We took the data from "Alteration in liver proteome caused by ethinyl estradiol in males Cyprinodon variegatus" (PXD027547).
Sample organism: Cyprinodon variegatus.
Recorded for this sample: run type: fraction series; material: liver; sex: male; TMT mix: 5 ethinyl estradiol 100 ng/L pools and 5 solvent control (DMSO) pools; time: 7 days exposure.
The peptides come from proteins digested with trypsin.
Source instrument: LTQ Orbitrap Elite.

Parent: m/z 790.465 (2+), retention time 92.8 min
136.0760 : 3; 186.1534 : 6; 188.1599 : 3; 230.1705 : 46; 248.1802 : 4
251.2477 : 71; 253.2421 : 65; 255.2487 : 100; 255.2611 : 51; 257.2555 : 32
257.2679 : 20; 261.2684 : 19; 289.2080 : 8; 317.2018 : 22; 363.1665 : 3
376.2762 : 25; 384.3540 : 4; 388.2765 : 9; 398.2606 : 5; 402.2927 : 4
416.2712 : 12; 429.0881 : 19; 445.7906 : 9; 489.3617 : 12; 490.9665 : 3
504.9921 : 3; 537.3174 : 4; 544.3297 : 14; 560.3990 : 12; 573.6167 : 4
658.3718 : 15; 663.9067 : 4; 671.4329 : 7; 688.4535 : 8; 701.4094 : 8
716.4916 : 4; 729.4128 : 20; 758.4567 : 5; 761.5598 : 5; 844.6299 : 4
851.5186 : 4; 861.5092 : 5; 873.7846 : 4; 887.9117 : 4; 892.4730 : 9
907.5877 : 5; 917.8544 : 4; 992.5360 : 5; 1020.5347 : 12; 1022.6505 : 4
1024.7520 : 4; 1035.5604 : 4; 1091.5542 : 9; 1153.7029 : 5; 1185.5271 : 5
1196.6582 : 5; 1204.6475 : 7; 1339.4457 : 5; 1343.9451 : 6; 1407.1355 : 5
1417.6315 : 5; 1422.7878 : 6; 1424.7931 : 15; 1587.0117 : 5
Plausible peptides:
1) [+229.1629]-SVQNAYQAIK[+229.1629] (99%)
Modified residues: a TMT 6/10/11-plex tag on the N-terminus and a TMT 6/10/11-plex tag on K10 | Calculated monoisotopic mass: 1578.9135 Da | Share of listed intensity explained: 33% | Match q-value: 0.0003 | Measured neutral mass: 1578.915 Da | Order not fixed by the main ion series: none
Annotated peaks:
136.0760 : 3 "immonium Y"; 186.1534 : 6 "?"; 188.1599 : 3 "?"; 230.1705 : 46 "intact tag"; 248.1802 : 4 "?"
251.2477 : 71 "?"; 253.2421 : 65 "?"; 255.2487 : 100 "?"; 255.2611 : 51 "?"; 257.2555 : 32 "?"
257.2679 : 20 "?"; 261.2684 : 19 "?"; 289.2080 : 8 "a1"; 317.2018 : 22 "b1"; 363.1665 : 3 "AYQ internal"
376.2762 : 25 "y1"; 384.3540 : 4 "?"; 388.2765 : 9 "a2"; 398.2606 : 5 "b2-H2O"; 402.2927 : 4 "?"
416.2712 : 12 "b2"; 429.0881 : 19 "?"; 445.7906 : 9 "?"; 489.3617 : 12 "y2"; 490.9665 : 3 "?"
504.9921 : 3 "?"; 537.3174 : 4 "?"; 544.3297 : 14 "b3"; 560.3990 : 12 "y3"; 573.6167 : 4 "?"
658.3718 : 15 "b4"; 663.9067 : 4 "?"; 671.4329 : 7 "y4-NH3"; 688.4535 : 8 "y4"; 701.4094 : 8 "?"
716.4916 : 4 "?"; 729.4128 : 20 "b5"; 758.4567 : 5 "?"; 761.5598 : 5 "?"; 844.6299 : 4 "?"
851.5186 : 4 "y5"; 861.5092 : 5 "?"; 873.7846 : 4 "?"; 887.9117 : 4 "?"; 892.4730 : 9 "b6"
907.5877 : 5 "?"; 917.8544 : 4 "?"; 992.5360 : 5 "a7"; 1020.5347 : 12 "b7"; 1022.6505 : 4 "?"
1024.7520 : 4 "?"; 1035.5604 : 4 "?"; 1091.5542 : 9 "b8"; 1153.7029 : 5 "?"; 1185.5271 : 5 "?"
1196.6582 : 5 "?"; 1204.6475 : 7 "b9"; 1339.4457 : 5 "?"; 1343.9451 : 6 "?"; 1407.1355 : 5 "?"
1417.6315 : 5 "?"; 1422.7878 : 6 "?"; 1424.7931 : 15 "?"; 1587.0117 : 5 "?"